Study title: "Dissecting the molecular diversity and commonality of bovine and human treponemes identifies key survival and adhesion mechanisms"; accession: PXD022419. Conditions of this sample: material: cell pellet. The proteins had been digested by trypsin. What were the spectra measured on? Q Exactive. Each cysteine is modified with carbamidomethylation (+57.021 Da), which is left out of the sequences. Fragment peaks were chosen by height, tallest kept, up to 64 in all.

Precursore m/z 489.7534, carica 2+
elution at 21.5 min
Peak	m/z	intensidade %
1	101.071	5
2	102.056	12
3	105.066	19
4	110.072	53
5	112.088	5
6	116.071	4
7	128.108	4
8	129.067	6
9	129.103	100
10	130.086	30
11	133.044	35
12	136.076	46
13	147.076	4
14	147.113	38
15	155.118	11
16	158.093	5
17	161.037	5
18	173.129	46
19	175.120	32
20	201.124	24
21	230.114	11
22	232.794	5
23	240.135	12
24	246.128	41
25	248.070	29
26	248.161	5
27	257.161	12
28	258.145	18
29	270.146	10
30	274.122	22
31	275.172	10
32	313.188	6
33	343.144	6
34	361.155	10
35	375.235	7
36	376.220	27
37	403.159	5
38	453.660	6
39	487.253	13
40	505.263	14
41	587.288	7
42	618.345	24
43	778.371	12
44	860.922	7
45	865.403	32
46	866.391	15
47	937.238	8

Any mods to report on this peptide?
None.

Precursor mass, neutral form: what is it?
With 1.00728 as the proton mass, (m/z − 1.00728) × 2 = 977.492 Da.

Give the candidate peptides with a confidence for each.
LSCIETQK
How sure: 0.99

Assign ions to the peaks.
101.071 (Q immonium), 102.056 (E immonium), 129.103 (y_1-18), 130.086 (y_1-17), 133.044 (C(cam) immonium), 147.113 (y_1), 173.129 (a_2), 201.124 (b_2), 257.161 (y_2-18), 258.145 (y_2-17), 275.172 (y_2), 343.144 (b_3-18), 361.155 (b_3), 376.220 (y_3), 487.253 (y_4-18), 505.263 (y_4), 618.345 (y_5), 778.371 (y_6), 865.403 (y_7)